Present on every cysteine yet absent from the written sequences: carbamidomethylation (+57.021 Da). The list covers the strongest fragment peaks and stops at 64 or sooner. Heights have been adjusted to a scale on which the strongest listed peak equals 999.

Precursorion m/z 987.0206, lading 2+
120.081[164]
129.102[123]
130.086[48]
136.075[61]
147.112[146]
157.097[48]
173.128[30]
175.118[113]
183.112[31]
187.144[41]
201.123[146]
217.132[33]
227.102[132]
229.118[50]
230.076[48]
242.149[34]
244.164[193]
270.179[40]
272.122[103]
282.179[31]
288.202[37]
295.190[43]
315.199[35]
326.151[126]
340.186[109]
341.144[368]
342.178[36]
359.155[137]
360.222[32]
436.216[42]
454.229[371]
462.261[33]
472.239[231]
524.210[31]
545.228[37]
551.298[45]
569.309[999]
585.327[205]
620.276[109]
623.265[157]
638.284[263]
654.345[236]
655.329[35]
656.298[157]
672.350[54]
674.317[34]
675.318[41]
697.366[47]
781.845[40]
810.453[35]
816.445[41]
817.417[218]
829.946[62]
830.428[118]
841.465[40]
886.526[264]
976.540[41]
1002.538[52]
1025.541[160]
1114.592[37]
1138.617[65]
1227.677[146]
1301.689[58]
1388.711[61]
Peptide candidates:
1. (carb)-DLSILSYLSQLQPPMPK (confident)
Elemental formula: C89H145N21O27S
Monoisotopic mass: 1972.0339 Da
Mass error: -3.7 ppm
Cleavages seen: 12 of 16
Protein match: Polynucleotide 5'-hydroxyl-kinase NOL9 (NOL9, Q5SY16)
Location: 521-537
Neutral mass: 1972.027 Da
Order taken from the database: D1-L2, S9-Q10, P13-M15
Interpreted peaks:
mz,ion
129.10,y1-18
130.09,y1-17
136.08,Imm-Y
147.11,y1
173.13,int(LS-28)
183.11,int(LS-18)
201.12,int(LS)
242.15,int(QL)
244.16,y2
272.12,b2
326.15,int(PPM)
341.14,b3-18
359.16,b3
454.23,b4-18
472.24,b4
569.31,y5
585.33,b5
654.35,b6-18
672.35,b6
697.37,y6
810.45,y7
817.42,b7-18
1025.54,y9
1138.62,y10
1301.69,y11
1388.71,y12

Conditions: The sample derives from Homo sapiens. The sample: run type: fraction series; strain: HEK293; material: cells; dose: 1 mg peptide; fraction: 01. Proteins were subjected to digestion with trypsin. Fragmentation method: HCD.